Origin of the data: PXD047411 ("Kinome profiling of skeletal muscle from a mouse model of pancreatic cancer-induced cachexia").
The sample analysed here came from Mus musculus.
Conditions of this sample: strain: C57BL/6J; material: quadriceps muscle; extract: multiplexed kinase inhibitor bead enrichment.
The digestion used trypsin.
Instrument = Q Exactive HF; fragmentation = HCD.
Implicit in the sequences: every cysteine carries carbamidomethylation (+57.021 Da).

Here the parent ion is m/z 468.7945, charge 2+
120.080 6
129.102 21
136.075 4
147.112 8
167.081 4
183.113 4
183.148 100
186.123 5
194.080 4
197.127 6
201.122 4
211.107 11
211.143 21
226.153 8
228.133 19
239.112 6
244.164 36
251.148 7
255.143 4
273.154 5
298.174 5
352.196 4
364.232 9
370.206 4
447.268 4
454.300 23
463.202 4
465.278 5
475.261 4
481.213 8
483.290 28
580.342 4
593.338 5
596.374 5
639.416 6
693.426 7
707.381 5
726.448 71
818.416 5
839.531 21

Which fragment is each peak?
m/z 147.112: y1
m/z 244.164: y2
m/z 454.300: y4
m/z 639.416: y6
m/z 726.448: y7
m/z 839.531: y8
m/z 211.143: b2
m/z 298.174: b3
m/z 483.290: b5
m/z 580.342: b6
m/z 693.426: b7
m/z 129.102: y1-H2O
m/z 226.153: y2-H2O
m/z 465.278: b5-H2O
m/z 183.148: a2
m/z 183.113: internal IS-H2O
m/z 186.123: internal GK
m/z 201.122: internal IS
m/z 255.143: internal SGK-H2O
m/z 273.154: internal SGK
m/z 370.206: internal SGKP

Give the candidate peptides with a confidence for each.
PISGKPLPK
How sure: 0.99
Alternative assignments: none in contention

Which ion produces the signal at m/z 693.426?
The peak at m/z 693.426 comes from b7, that is, the first 7 residues (PISGKPL), charge 1+.